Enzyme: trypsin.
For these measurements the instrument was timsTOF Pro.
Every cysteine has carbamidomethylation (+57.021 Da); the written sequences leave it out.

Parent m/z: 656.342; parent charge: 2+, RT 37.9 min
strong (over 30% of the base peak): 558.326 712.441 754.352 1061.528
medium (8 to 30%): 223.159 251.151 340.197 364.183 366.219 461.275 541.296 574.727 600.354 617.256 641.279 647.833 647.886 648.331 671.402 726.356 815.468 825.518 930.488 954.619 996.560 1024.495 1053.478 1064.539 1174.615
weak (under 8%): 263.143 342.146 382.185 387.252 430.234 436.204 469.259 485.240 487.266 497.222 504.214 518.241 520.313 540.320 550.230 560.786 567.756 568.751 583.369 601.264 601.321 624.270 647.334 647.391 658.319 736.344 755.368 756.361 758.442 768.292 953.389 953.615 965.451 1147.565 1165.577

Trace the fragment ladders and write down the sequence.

With m/z 656.342 and charge 2+, the precursor has a neutral mass of 1310.669 Da.

y series, read from the C-terminus, starting from water plus a proton (19.018):
y ion 461.275: +442.257 = a stretch that the mass alone does not identify
y ion 558.326: +97.051 = P
y ion 671.402: +113.076 = L/I
y ion 758.442: +87.040 = S
y ion 815.468: +57.026 = G
y ion 930.488: +115.020 = D
y ion 1061.528: +131.040 = M
y ion 1174.615: +113.087 = L/I
Difference between MH+ and the last y ion: 137.06 = H

Stepping through the b ions from the N-terminus, beginning from a proton (1.007):
b2 251.151: +250.144 = a gap that fits H + L/I (order open)
b3 382.185: +131.034 = M
b4 497.222: +115.037 = D
b6 641.279: +144.057 = a gap that fits G + S (order open)
b7 754.352: +113.073 = L/I
b9 965.451: +211.099 = a gap that fits N + P (order open)
b11 1165.577: +200.126 = a gap that fits L/I + S, or T + V (order open)
From the last b ion up to MH+ less water: 128.09 = K

Between the cleavages of b 965.451 and y 461.275, by the precursor mass: 114.04 = N

From these steps alone: HLMDGSLPN[gap 200.126]K. L = Leu or Ile.

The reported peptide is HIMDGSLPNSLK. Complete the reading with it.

Gap 200.126 -> SL (200.116)
Its calculated mass is 1310.665 Da, and the precursor gives 1310.669.

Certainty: confident
What each peak is: 461.275: y4, 558.326: y5, 671.402: y6, 758.442: y7, 815.468: y8, 930.488: y9, 1061.528: y10, 1174.615: y11, 251.151: b2, 382.185: b3, 497.222: b4, 641.279: b6, 754.352: b7, 965.451: b9, 1165.577: b11, 540.320: y5-H2O, 541.296: y5-NH3, 364.183: b3-H2O, 736.344: b7-H2O, 518.241: b10-NH3^2, 1147.565: b11-H2O, 223.159: a2, 726.356: a7, 647.334: precursor-H2O^2, 647.833: precursor-NH3^2, 648.331: precursor-NH3^2 isotope